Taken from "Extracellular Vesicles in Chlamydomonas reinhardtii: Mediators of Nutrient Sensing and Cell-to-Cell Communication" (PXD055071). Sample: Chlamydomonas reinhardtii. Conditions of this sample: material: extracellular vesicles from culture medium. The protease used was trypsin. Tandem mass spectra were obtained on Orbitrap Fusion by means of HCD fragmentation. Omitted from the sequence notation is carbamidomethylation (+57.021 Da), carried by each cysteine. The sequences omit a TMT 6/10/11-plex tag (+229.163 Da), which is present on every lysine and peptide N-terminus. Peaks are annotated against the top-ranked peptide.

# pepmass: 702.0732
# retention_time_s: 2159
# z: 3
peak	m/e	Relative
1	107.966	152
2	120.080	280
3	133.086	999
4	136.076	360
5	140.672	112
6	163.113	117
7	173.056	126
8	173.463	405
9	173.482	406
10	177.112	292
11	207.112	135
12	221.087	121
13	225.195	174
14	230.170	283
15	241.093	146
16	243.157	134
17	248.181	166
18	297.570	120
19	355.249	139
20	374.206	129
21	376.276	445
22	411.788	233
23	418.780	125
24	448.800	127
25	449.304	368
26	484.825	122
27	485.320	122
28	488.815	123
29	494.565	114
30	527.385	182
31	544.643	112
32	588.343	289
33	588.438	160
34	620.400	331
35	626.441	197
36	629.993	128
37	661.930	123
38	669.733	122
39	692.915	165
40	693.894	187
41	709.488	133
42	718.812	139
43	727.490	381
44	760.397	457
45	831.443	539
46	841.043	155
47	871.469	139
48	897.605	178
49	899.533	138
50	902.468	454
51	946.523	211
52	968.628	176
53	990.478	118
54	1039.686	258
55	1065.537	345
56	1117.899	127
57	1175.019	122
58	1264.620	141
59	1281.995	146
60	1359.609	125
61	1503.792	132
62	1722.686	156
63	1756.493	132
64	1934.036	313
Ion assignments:
588.343 y(5)+
760.397 y(7)+ +GD
831.443 y(8)+ +A
902.468 y(9)+ +A
1065.537 y(10)+ +Y
1264.620 y(13)+ +GAA
527.385 b(3)+ +ALL
626.441 b(4)+ +V
727.490 b(5)+ +T
897.605 b(7)+ +LG
968.628 b(8)+ +A
1039.686 b(9)+ +A
709.488 b(5)-H2O+
136.076 immonium Y
230.170 cleaved tag
Suggested sequence: ALLVTLGAAYAAGDTVNVR
Confidence in the match: very strong, 99%
Mods: only the fixed ones
Explained intensity: 32%
Bonds covered: 11 of 18
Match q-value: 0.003